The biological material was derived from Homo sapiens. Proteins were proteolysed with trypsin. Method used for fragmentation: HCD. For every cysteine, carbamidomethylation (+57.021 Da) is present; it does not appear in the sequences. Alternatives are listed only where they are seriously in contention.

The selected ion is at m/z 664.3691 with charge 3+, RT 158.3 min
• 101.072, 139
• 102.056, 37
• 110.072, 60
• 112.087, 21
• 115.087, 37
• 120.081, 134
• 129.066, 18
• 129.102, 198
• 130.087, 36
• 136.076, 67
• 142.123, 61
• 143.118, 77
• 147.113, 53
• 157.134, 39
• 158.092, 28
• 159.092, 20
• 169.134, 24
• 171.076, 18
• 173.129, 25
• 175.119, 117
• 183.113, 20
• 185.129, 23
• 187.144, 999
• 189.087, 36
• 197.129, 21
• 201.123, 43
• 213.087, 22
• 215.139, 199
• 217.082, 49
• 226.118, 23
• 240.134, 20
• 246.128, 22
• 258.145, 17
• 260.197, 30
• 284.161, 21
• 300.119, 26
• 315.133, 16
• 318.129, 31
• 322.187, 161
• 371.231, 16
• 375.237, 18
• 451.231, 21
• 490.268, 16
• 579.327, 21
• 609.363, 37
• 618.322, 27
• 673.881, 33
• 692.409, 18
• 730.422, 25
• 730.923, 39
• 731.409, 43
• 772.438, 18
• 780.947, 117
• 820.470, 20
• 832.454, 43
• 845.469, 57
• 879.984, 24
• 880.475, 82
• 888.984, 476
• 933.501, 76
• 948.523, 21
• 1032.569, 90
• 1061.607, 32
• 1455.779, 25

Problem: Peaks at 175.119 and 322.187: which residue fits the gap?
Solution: Gap 147.068: phenylalanine (F), residue mass 147.068.

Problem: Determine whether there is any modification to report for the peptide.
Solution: The answer is no.

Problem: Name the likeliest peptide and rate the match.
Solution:
1. TISETIERLQQLKEFR, high

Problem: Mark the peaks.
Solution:
175.12 y1
322.19 y2
451.23 y3
226.12 y3^2+
579.33 y4
692.41 y5
820.47 y6
948.52 y7
1061.61 y8
609.36 y9^2+
673.88 y10^2+
730.42 y11^2+
780.95 y12^2+
845.47 y13^2+
888.98 y14^2+
215.14 b2
158.09 y1-NH3
772.44 y12-NH3^2+
879.98 y14-H2O^2+
880.48 y14-NH3^2+
197.13 b2-H2O
284.16 b3-H2O
187.14 a2
173.13 int IS-CO
183.11 int IS-H2O
189.09 int SE-CO
201.12 int IS
217.08 int SE
240.13 int KE-H2O
258.15 int KE
300.12 int SET-H2O
318.13 int SET
371.23 int LKE
101.07 imm(Q)
102.06 imm(E)
112.09 imm(R-NH3)
120.08 imm(F)
730.92 y11^2+ M+1

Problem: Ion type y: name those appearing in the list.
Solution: y1, y2, y3, y4, y5, y6, y7, y8, y9, y10, y11, y12, y13 and y14.

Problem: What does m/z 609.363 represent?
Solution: m/z 609.363 is labelled y9^2+, which refers to the last 9 residues (RLQQLKEFR), charge 2+.

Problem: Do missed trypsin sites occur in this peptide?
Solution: The number of missed sites is 2: after R8 and K13.